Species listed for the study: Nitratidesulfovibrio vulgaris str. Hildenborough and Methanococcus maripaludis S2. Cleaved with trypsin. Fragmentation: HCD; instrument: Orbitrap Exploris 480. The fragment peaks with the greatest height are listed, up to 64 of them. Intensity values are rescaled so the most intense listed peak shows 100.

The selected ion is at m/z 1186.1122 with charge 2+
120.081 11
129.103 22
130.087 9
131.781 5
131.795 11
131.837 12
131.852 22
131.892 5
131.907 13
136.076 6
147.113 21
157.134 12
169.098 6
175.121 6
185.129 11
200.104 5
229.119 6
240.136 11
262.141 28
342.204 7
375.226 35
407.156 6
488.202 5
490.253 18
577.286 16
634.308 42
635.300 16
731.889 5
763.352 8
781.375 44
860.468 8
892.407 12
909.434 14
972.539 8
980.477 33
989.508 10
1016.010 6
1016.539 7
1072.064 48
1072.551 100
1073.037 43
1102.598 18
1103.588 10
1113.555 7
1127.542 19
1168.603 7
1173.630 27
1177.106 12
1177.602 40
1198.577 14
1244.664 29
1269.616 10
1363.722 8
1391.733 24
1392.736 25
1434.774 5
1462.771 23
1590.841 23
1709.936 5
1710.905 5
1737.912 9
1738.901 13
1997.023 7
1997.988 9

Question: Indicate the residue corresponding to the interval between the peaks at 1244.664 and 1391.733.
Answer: Difference 147.069, in line with phenylalanine (F) (residue mass 147.068).

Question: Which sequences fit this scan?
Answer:
  LDLAQYRELAAFAQFGSDLDK | 99%

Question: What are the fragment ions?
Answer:
immonium F 120.081
y1-H2O 129.103
y1-NH3 130.087
immonium Y 136.076
y1 147.113
int LA-CO 157.134
int LA 185.129
int AQ 200.104
b2 229.119
y2 262.141
b3 342.204
y3 375.226
int FGSD 407.156
y4 490.253
y5 577.286
y6 634.308
b13++ 731.889
y7 781.375
b7 860.468
y8-NH3 892.407
y8 909.434
y9 980.477
b8 989.508
b9 1102.598
y10 1127.542
b10 1173.630
precursor-H2O++ 1177.106
precursor-NH3++ 1177.602
y11 1198.577
b11 1244.664
y12 1269.616
b12 1391.733
b12 M+1 1392.736
a13 1434.774
b13 1462.771
b14 1590.841
b15 1737.912
b15 M+1 1738.901